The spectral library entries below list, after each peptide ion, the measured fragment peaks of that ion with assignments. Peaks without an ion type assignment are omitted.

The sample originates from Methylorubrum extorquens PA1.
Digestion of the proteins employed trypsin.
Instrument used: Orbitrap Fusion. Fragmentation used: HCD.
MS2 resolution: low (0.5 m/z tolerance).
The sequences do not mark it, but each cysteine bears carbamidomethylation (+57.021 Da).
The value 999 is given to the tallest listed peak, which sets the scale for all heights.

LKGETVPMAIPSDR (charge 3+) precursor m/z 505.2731
175.08	132	y1
237.58	220	y4²⁺
377.07	110	y3
428.32	25	b4
464.39	56	b9²⁺
474.22	999	y4
475.25	115	y4 isotope
587.37	97	y5
588.52	28	y5 isotope
628.51	132	b6
629.40	38	b6 isotope
658.52	150	y6
659.40	34	y6 isotope
789.35	30	y7
856.57	100	b8
857.65	26	b8 isotope
886.52	59	y8
927.48	184	b9
928.31	74	b9 isotope
How sure: 99%

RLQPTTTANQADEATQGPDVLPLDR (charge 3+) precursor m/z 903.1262
175.05	112	y1
398.25	245	b3
403.19	106	y3
500.34	999	y4
501.37	139	y4 isotope
591.83	143	b11²⁺
613.40	329	y5
614.37	132	y5 isotope
791.08	86	b15-H2O²⁺
827.45	96	y7
855.08	89	b16-H2O²⁺
869.49	221	b8
924.63	498	y8
981.42	475	y9
983.56	134	b9
How sure: 99%

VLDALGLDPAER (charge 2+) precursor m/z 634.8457
175.16	110	y1
185.17	599	a2
213.12	296	b2
300.08	217	a3
328.14	485	b3
357.26	82	y3-H2O
371.22	142	a4
399.10	196	b4
472.27	905	y4
473.24	133	y4 isotope
512.23	88	b5
587.44	170	y5
700.56	124	y6
757.41	999	y7
758.46	198	y7 isotope
870.62	236	y8
871.52	82	y8 isotope
941.62	130	y9
1056.51	250	y10
1057.42	116	y10 isotope
How sure: 99%

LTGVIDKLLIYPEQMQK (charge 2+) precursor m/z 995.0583
371.12	397	b4
406.31	313	y3
663.20	389	y5
760.41	383	y6
809.87	301	y13²⁺
822.72	289	b8-H2O
840.46	411	b8
923.49	999	y7
953.57	820	b9
986.05	470	p-H2O²⁺
1036.47	414	y8
1066.74	787	b10
1149.71	559	y9
1229.82	439	b11
1262.86	272	y10
1505.91	271	y12
How sure: 99%

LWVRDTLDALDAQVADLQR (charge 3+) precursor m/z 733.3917
159.13	110	imm(W)
175.13	95	y1
272.20	73	a2
300.10	119	b2
351.31	103	y6²⁺
416.38	228	y3
531.35	213	y4
591.59	67	y11-H2O²⁺
602.32	999	y5
603.27	103	y5 isotope
650.15	230	b11²⁺
658.05	119	y12²⁺
701.45	327	y6
702.45	121	y6 isotope
829.54	77	y7
884.65	88	b7
900.48	171	y8 or y16²⁺
999.60	215	b8
1000.59	87	b8 isotope
1015.63	171	y9
1070.65	374	b9
1071.61	132	b9 isotope
1111.64	71	y10-NH3
How sure: 99%

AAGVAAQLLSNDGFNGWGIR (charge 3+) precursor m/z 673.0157
120.18	915	imm(F)
143.16	260	b2
157.18	271	y1-H2O
158.92	440	imm(W)
175.17	378	y1
200.19	317	b3
288.28	242	y2
299.14	259	b4
345.17	459	y3
370.32	272	b5
531.20	653	y4
556.71	240	b12²⁺
588.44	946	y5
589.35	406	y5 isotope
682.38	276	b8
702.43	999	y6
703.47	513	y6 isotope
906.58	318	y8
How sure: 99%